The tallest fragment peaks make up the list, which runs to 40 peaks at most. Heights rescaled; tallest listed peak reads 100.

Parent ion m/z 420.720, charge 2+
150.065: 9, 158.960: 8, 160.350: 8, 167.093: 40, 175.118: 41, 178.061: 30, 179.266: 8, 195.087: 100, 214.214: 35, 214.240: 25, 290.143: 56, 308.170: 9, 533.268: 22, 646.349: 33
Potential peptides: {"GHIKDDR": "99%"}
Monoisotopic mass: 839.4250 Da; Matched intensity: 71%; Bond coverage: 4 of 6; Protein's organism: Mycobacterium tuberculosis
Assigned peaks: a_2 at 167.093, y_1 at 175.118, b_2 at 195.087, y_2 at 290.143, b_3 at 308.170, y_4 at 533.268, y_5 at 646.349

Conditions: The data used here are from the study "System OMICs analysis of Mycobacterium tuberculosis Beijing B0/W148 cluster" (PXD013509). Organism(s): Mycobacterium tuberculosis. Experimental condition: material: cells; medium: Middlebrook 7H9 with OADC; extract: whole-cell lysate, in-gel trypsin digest. Enzyme: trypsin. Note that the instrument was Q Exactive.